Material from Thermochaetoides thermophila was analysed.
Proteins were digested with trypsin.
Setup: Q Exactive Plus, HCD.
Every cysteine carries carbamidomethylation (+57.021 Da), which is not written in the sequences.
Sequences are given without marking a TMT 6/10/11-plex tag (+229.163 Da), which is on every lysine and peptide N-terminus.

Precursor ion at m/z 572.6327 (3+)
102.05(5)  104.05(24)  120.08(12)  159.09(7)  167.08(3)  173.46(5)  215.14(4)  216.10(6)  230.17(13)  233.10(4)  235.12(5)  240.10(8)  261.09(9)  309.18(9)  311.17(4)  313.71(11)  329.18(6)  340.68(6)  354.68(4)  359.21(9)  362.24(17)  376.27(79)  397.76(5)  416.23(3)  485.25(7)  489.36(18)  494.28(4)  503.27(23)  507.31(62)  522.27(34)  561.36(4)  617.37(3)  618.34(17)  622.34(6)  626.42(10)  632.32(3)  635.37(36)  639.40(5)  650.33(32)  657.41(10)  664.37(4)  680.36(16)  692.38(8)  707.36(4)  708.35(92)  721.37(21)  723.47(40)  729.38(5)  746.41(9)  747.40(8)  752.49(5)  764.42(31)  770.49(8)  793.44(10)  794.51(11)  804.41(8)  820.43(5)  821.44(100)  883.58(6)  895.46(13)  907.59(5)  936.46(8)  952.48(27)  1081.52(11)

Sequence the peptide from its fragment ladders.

The 3+ precursor ion, m/z 572.6327, has neutral mass 1714.876 Da.

y series, read from the C-terminus, starting from water plus a proton (19.018):
y1 376.27: +357.25 = K(+229.16)
y2 507.31: +131.04 = M
y3 635.37: +128.06 = Q
y4 764.42: +129.05 = E
y5 895.46: +131.04 = M
Last y -> MH+ (whole peptide): 820.42 = an unread stretch

b ladder from the N-terminus, baseline proton = 1.007:
b1 359.21: +358.20 = E with the terminal +229.16
b2 522.27: +163.06 = Y
b3 708.35: +186.08 = W
b4 821.44: +113.09 = L/I
b5 952.48: +131.04 = M
b6 1081.52: +129.04 = E
Taking water and the last b ion from MH+ leaves 616.35 = an unread stretch

With a calculated mass of 1714.883 Da, EYWLMEQMK is the matched peptide. Telling L from I takes more than these masses.

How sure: 99%
Fragment ions:
| m/z | ion |
|---|---|
| 376.27 | y1 |
| 507.31 | y2 |
| 635.37 | y3 |
| 764.42 | y4 |
| 895.46 | y5 |
| 359.21 | b1 |
| 522.27 | b2 |
| 708.35 | b3 |
| 821.44 | b4 |
| 952.48 | b5 |
| 1081.52 | b6 |
| 617.37 | y3-H2O |
| 618.34 | y3-NH3 |
| 746.41 | y4-H2O |
| 747.40 | y4-NH3 |
| 494.28 | a2 |
| 680.36 | a3 |
| 793.44 | a4 |
| 233.10 | int. ME-CO |
| 261.09 | int. ME |
| 102.05 | imm(E) |
| 104.05 | imm(M) |
| 159.09 | imm(W) |
| 230.17 | whole tag |
Likely also present: DASFATNLNTLLAPHIK (4+), giving b2 416.23, y2 489.36, b3 503.27, y3 626.42, b4 650.33, b5 721.37, y4 723.47, y5 794.51, y6 907.59, b7 936.46